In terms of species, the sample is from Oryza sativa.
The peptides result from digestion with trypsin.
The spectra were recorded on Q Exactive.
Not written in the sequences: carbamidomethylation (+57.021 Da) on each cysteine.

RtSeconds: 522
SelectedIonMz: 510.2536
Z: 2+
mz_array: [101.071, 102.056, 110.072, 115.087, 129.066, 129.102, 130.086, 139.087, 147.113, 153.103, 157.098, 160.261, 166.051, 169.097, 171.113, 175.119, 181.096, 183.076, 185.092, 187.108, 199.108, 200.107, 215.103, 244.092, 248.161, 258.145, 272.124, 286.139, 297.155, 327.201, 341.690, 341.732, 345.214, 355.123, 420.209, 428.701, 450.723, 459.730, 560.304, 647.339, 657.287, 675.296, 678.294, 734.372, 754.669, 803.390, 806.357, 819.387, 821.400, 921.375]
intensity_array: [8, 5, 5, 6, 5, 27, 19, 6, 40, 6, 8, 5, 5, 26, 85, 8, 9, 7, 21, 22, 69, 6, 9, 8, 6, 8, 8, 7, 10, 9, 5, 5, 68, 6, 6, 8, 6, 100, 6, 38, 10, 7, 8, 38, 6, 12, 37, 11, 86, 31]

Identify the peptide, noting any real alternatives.
TPSSSSGAPTK (prob. 99%)

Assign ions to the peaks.
459.73	y10 2+
821.40	y9
171.11	a2
199.11	b2
345.21	y3
147.11	y1
734.37	y8
647.34	y7
129.10	y1-H2O
169.10	int. AP
185.09	int. PS
130.09	y1-NH3
803.39	y9-H2O
657.29	b8-H2O
327.20	y3-H2O
181.10	b2-H2O
258.15	a3
157.10	int. PS-CO
101.07	int. GA-CO
675.30	b8
286.14	b3
248.16	y2
560.30	y6
450.72	y10-H2O 2+
129.07	int. GA
Likely interfering peptide: VDGAEESGEK, charge 2, m/z 510.73; its peaks: b2 215.10, b3 272.12, y4 420.21, y6 678.29, y8 806.36, y9 921.38